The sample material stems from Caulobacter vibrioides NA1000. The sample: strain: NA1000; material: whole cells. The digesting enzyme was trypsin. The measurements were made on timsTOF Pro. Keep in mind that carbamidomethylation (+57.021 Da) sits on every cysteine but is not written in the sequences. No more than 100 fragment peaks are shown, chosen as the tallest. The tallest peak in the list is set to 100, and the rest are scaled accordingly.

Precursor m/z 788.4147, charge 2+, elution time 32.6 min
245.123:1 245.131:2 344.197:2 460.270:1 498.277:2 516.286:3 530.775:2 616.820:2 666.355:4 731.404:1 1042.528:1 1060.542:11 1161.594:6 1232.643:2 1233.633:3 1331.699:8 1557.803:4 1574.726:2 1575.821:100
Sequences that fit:
* LMVATPTMRDELAK 90%
Mods: none
Molecular formula: C67H118N18O21S2
Calculated monoisotopic mass: 1574.8160 Da
Backbone bonds with an ion: 6 of 13
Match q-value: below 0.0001
Species: Caulobacter vibrioides
Stretches of unproven order: L1-M2, P6-M8, R9-D10, E11-K14
Assignments: 245.131 -> b2, 344.197 -> b3, 460.270 -> y4, 498.277 -> b5-18, 516.286 -> b5, 530.775 -> y9^2, 616.820 -> y11^2, 666.355 -> y12^2, 731.404 -> y6, 1042.528 -> y9-18, 1060.542 -> y9, 1161.594 -> y10, 1232.643 -> y11, 1331.699 -> y12, 1575.821 -> prec